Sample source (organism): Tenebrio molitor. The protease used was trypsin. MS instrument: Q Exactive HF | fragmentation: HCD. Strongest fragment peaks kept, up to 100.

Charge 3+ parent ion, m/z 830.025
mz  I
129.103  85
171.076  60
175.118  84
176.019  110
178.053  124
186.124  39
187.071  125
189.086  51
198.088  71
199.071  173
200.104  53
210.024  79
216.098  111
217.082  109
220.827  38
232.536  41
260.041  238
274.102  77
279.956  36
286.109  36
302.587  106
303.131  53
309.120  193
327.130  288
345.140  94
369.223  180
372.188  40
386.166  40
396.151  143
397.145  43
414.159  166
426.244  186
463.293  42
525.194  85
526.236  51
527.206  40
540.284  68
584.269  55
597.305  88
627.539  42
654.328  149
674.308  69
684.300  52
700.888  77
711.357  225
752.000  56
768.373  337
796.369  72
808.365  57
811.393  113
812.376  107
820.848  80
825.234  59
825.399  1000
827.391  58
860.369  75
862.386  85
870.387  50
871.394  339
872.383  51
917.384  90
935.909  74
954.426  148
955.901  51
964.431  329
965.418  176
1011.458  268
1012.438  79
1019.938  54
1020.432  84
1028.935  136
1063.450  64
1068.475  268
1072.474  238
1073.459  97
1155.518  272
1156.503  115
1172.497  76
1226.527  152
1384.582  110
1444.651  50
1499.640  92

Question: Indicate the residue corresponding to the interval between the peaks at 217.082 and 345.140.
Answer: A difference of 128.058 is observed; it matches glutamine (Q), residue mass 128.059.

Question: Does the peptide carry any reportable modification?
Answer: No.

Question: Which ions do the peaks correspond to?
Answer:
  175.118 y1
  186.124 int GK
  187.071 int EG
  189.086 a2
  198.088 int SQ-H2O
  199.071 b2-H2O
  216.098 int SQ
  217.082 b2
  274.102 int SEG
  303.131 int SQS
  327.130 b3-H2O
  345.140 b3
  369.223 y3
  372.188 int EGGK
  414.159 b4-H2O
  426.244 y4
  526.236 y13-NH3^2
  540.284 y5
  597.305 y6
  654.328 y7
  684.300 y17-NH3^2
  711.357 y8
  768.373 y9
  808.365 y10-NH3
  825.399 y10
  862.386 y21-H2O^2
  871.394 y21^2
  935.909 y22^2
  954.426 y11
  955.901 y23-NH3^2
  964.431 y23^2
  1011.458 y12
  1019.938 y24-H2O^2
  1020.432 y24-NH3^2
  1028.935 y24^2
  1063.450 y25-H2O^2
  1068.475 y13
  1072.474 y25^2
  1155.518 y14
  1226.527 y15
  1499.640 y18

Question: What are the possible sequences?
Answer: ESQSEGEGGKDGTASGGEGGGGGNGPPR 0.99

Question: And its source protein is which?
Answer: Cullin-3 (GEV33_010066, A0A8J6HEJ6), residues 2027 to 2054.

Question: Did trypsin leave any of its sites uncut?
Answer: 1 missed: after K10.

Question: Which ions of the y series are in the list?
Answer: y1, y3, y4, y5, y6, y7, y8, y9, y10, y11, y12, y13, y14, y15, y18, y21, y22, y23, y24 and y25.